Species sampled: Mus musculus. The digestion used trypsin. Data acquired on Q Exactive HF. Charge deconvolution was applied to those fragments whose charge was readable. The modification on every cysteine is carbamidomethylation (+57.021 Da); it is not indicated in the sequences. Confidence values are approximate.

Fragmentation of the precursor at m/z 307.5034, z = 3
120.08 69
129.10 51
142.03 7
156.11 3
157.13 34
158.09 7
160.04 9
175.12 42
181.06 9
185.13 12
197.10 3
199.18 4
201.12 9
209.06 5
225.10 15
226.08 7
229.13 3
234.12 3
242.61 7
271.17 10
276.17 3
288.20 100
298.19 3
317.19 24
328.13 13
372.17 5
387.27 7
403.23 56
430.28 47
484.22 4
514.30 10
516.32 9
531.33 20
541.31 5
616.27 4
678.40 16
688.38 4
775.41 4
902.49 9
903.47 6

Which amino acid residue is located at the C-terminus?
It is arginine (R).

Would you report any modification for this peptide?
No, none.

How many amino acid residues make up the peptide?
7 residues in total.

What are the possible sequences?
QNFKDLR
Posterior probability: 99%

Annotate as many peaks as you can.
immonium F at 120.08 | y1-17 at 158.09 | y1 at 175.12 | b2-18 at 225.10 | b2-17 at 226.08 | int(FK) at 276.17 | y2 at 288.20 | b3-18 at 372.17 | y3 at 403.23 | y4-17 at 514.30 | y4 at 531.33 | b5-17 at 616.27 | y5 at 678.40 | y6-17 at 775.41

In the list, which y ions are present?
y1, y2, y3, y4 and y5.